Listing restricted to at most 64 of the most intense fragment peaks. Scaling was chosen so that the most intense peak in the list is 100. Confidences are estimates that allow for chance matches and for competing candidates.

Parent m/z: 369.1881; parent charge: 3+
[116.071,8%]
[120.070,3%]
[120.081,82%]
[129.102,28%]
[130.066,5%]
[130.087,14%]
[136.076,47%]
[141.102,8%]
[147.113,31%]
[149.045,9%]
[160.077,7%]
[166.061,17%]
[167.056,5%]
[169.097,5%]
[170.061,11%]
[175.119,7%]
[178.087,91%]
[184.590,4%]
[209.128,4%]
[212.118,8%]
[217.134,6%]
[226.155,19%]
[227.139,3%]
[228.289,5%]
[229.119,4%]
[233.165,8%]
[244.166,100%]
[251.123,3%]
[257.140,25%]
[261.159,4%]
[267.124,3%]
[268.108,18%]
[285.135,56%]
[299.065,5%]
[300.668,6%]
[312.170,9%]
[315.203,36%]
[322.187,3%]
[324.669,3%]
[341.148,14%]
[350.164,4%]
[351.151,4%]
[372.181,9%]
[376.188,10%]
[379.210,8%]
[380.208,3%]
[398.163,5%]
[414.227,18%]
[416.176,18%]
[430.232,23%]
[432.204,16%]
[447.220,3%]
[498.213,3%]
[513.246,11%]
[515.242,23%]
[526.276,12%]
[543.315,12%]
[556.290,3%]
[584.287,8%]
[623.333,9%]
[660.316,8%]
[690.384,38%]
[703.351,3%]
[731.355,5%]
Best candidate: MFHFLDAPK - high
Mods: none
Molecular formula: C53H76N12O12S
Explained intensity: 48%
Bonds covered: 7 of 8
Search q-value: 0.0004
Source protein: Pentatricopeptide repeat-containing protein 2 (A0A8R2AFI7)
Protein positions: 126-134
Organism: Bombyx mori
Precursor neutral mass: 1104.542 Da
Stretches of unproven order: M1-F2
Identified fragments: y1 = 147.113, y2 = 244.166, y3 = 315.203, y4 = 430.232, y5 = 543.315, y6 = 690.384, y7(2+) = 414.227, b3 = 416.176, y1-18 = 129.102, y1-17 = 130.087, y2-18 = 226.155, y2-17 = 227.139, b3-18 = 398.163, a2 = 251.123, internal FLD = 376.188, internal FHF = 432.204, internal HFLD = 513.246, immonium F = 120.081

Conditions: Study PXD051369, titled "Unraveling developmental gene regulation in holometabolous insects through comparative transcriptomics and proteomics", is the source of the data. The analysed material came from Bombyx mori. Digestion was done with trypsin. How were the spectra acquired? On Orbitrap Exploris 480, using HCD.